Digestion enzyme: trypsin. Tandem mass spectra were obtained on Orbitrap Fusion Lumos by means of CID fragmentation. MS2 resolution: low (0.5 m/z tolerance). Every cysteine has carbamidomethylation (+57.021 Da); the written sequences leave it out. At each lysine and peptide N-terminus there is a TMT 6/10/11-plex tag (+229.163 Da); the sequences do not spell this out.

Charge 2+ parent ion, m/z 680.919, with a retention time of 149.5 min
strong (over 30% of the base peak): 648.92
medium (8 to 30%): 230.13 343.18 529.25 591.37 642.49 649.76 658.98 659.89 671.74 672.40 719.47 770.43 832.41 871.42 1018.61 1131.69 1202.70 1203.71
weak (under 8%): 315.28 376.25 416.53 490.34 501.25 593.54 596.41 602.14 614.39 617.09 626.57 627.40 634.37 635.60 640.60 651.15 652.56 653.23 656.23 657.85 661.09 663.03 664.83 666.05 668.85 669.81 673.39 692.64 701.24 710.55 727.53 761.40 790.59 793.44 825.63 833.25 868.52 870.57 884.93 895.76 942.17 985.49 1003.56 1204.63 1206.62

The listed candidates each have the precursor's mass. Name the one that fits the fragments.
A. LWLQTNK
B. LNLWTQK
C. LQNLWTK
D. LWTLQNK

Answer: A

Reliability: 99%
Annotated peaks:
m/z 376.25: y1
m/z 490.34: y2
m/z 591.37: y3
m/z 719.47: y4
m/z 832.41: y5
m/z 1018.61: y6
m/z 343.18: b1
m/z 529.25: b2
m/z 642.49: b3
m/z 770.43: b4
m/z 871.42: b5
m/z 985.49: b6
m/z 315.28: a1
m/z 614.39: a3
m/z 671.74: prec-H2O++
m/z 833.25: y5 M+1